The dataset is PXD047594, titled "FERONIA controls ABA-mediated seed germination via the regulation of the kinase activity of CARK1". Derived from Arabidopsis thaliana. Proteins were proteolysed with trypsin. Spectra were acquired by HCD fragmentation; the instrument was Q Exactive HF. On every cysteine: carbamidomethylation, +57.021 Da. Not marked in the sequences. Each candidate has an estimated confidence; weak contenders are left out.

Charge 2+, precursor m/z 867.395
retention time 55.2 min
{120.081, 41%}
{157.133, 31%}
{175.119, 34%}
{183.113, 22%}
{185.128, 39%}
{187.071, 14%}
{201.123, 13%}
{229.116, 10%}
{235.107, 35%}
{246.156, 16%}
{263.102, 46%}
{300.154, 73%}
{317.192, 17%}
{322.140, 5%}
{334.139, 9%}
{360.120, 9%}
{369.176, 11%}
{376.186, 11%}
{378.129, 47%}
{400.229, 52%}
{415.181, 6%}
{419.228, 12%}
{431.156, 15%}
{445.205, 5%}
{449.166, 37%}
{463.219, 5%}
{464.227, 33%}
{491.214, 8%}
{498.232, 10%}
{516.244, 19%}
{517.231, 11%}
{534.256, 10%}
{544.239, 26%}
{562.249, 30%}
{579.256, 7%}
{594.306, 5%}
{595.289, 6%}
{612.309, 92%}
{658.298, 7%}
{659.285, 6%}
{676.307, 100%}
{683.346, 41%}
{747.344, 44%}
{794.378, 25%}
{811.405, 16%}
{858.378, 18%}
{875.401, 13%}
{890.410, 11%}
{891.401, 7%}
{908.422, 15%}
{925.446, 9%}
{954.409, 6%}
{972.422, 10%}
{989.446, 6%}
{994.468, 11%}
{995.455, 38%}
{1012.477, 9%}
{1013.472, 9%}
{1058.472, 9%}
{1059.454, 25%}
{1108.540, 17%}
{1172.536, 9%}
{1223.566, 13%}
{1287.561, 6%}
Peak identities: no assignments
Hits: not identified
Neutral mass: 1732.775 Da